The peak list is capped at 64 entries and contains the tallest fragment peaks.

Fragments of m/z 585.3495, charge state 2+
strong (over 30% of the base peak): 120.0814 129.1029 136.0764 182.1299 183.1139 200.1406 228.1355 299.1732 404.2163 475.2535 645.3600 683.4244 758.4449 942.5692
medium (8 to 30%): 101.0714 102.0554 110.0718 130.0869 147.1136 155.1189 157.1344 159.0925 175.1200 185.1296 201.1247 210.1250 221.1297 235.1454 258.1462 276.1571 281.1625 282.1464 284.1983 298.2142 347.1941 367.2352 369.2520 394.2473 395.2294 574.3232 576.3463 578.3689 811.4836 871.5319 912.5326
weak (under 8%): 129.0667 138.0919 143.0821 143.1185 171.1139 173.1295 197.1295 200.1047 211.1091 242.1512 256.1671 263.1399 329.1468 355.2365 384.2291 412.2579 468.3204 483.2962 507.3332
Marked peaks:
147.1136 → y1+
276.1571 → y2+
347.1941 → y3+
404.2163 → y4+
475.2535 → y5+
574.3232 → y6+
645.3600 → y7+
758.4449 → y8+
871.5319 → y9+
942.5692 → y10+
228.1355 → b2+
299.1732 → b3+
412.2579 → b4+
129.1029 → y1-H2O+
130.0869 → y1-NH3+
258.1462 → y2-H2O+
210.1250 → b2-H2O+
211.1091 → b2-NH3+
281.1625 → b3-H2O+
282.1464 → b3-NH3+
394.2473 → b4-H2O+
395.2294 → b4-NH3+
507.3332 → b5-H2O+
578.3689 → b6-H2O+
101.0714 → a1+
200.1406 → a2+
576.3463 → prec-H2O++
129.0667 → internal AG
143.1185 → internal VA-CO
157.1344 → internal AI-CO
171.1139 → internal VA
185.1296 → internal AI
200.1047 → internal AGA
242.1512 → internal AVA
284.1983 → internal VAI
298.2142 → internal AIL
329.1468 → internal AGAE
355.2365 → internal LAVA
369.2520 → internal AILA
102.0554 → imm E
Peptide matches:
1. QVAILAVAGAEK | near certain
Elemental formula: C52H92N14O16 | Calculated monoisotopic mass: 1168.6816 Da | Bond coverage: 10 of 11 | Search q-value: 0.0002

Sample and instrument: Fecal samples from existing datasets; LC-MS/MS data-dependent label-free acquisition on Orbitrap instruments, no subcellular or offline peptide fractionation; preparation per original studies. The sample: organism: human gut metagenome; material: feces; clinical group: healthy. Digestion: trypsin. Instrument: orbitrap, HCD.